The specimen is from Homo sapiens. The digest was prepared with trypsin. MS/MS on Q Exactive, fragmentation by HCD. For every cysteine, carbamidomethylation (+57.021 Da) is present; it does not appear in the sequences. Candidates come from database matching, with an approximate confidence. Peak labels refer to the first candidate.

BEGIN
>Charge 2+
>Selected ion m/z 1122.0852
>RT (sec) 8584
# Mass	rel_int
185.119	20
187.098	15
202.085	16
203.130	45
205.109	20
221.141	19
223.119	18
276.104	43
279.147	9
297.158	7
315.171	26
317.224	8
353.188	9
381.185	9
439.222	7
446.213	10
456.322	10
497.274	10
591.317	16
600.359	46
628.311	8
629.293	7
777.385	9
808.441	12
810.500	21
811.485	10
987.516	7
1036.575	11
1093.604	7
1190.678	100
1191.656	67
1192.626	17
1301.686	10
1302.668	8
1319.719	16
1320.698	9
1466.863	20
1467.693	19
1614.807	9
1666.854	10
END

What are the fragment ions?
317.224 y3+, 600.359 y5+, 810.500 y7+, 1093.604 y10+, 1190.678 y11+, 1319.719 y12+, 202.085 b2+, 315.171 b3+, 446.213 b4+, 777.385 b7+, 297.158 b3-H2O+, 381.185 internal-EPGP

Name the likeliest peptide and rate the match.
SNLMMSLFEPGPEPLPWLGK (confidence 99%)

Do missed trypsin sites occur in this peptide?
None.